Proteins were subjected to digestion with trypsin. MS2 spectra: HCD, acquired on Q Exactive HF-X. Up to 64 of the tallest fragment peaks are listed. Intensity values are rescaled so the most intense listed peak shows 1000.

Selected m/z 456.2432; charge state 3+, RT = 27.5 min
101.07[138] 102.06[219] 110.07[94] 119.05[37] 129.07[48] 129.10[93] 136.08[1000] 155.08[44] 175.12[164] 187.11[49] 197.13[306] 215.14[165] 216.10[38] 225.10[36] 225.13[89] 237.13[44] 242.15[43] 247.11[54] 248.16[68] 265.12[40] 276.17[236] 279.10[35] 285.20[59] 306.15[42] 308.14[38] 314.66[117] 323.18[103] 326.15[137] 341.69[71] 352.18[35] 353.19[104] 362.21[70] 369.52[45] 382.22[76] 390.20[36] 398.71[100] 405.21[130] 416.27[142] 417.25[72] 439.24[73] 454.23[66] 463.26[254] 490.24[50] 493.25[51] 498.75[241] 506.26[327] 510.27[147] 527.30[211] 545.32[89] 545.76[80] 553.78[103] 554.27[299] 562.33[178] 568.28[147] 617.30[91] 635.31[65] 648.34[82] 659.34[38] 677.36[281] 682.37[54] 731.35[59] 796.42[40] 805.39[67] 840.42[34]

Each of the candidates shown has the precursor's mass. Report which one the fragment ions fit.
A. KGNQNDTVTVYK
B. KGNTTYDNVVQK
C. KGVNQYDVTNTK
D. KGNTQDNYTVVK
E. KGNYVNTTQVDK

Final answer: C, KGVNQYDVTNTK.

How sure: confident, 99%
Fragment matches: 101.07 Q immonium | 129.10 y1-H2O | 136.08 Y immonium | 248.16 y2 | 285.20 b3 | 362.21 y3 | 382.22 b4-NH3 | 463.26 y4 | 510.27 b5-NH3 | 527.30 b5 | 562.33 y5 | 659.34 y6-H2O | 677.36 y6 | 805.39 b7 | 840.42 y7